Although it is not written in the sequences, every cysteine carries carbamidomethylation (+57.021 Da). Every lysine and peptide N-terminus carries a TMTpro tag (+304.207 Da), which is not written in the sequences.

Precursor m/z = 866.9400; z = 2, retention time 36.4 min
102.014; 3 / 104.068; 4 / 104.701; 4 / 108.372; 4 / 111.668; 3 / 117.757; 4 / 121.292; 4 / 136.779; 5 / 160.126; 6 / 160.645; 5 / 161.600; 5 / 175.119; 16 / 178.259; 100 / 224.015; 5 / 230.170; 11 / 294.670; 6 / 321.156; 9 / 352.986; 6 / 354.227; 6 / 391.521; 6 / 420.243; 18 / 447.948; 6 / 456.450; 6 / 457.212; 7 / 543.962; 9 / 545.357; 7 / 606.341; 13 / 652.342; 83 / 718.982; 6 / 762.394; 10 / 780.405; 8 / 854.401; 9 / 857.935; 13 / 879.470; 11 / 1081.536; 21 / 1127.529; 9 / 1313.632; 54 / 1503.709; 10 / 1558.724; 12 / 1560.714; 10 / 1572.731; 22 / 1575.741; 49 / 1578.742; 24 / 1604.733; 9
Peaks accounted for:
y1 +R	175.119
y5	652.342
y7 +SD	854.401
y10 +SSV	1127.529
y12 +SV	1313.632
b1 +D	420.243
b3 +SV	606.341
b5 +SS	780.405
b6 +V	879.470
b8 +SD	1081.536
y2-17	321.156
b5-18	762.394
parent-18(2+)	857.935
First choice: DSVSSVSDVSQYR
Probability: 0.99
Mods: only the fixed ones
Calculated monoisotopic mass: 1731.8600 Da
Matched intensity: 43%
Backbone bonds with an ion: 6 of 12
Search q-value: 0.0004
From protein: Epidermal growth factor receptor kinase substrate 8 (Eps8, Q08509)
Protein positions: 54-66
Observed mass: 1731.865 Da

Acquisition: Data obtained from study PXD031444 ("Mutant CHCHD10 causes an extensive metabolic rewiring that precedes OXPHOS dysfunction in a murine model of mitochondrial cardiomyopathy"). The sample comes from Mus musculus. Experimental condition: material: heart. Digested with trypsin. Mass spectrometer: Orbitrap Fusion Lumos. Fragmentation method: HCD.